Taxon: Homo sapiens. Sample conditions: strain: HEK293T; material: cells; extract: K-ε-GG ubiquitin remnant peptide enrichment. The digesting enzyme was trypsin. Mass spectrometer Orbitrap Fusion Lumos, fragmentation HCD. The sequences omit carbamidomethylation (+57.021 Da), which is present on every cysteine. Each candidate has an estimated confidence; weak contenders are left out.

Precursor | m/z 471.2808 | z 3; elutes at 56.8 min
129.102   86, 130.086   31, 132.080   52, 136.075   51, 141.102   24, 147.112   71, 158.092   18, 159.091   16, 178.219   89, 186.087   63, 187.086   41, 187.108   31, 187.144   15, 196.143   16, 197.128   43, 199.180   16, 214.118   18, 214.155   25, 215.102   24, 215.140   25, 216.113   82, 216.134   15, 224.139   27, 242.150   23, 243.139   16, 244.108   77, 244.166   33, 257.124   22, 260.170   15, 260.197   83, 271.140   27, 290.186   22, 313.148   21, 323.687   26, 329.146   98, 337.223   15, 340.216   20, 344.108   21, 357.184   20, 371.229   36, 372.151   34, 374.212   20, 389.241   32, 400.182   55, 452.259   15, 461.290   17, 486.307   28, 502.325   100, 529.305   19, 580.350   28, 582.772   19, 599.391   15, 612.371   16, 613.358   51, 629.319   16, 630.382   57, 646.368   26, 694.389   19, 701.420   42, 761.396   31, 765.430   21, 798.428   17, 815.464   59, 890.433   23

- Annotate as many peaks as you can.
  147.112 → y1+ +K
260.197 → y2+ +L
389.241 → y3+ +E
502.325 → y4+ +L
630.382 → y5+ +Q
701.420 → y6+ +A
815.464 → y7+ +N
529.305 → y8++ +K(gg)
242.150 → b2+ +QL
129.102 → y1-H2O+
130.086 → y1-NH3+
371.229 → y3-H2O+
612.371 → y5-H2O+
613.358 → y5-NH3+
798.428 → y7-NH3+
224.139 → b2-H2O+
337.223 → b3-H2O+
580.350 → b4-NH3+
290.186 → b4-H2O++
694.389 → b5-NH3+
765.430 → b6-NH3+
214.155 → a2+

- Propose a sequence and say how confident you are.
  QLLK(gg)NAQLELK
ID confidence: 99%

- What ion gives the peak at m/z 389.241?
  At m/z 389.241: y3+, corresponding to the last 3 residues (ELK), charge 1+.

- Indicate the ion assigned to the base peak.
  The peak at m/z 502.325 is the ion y4+, which here means the last 4 residues (LELK), charge 1+.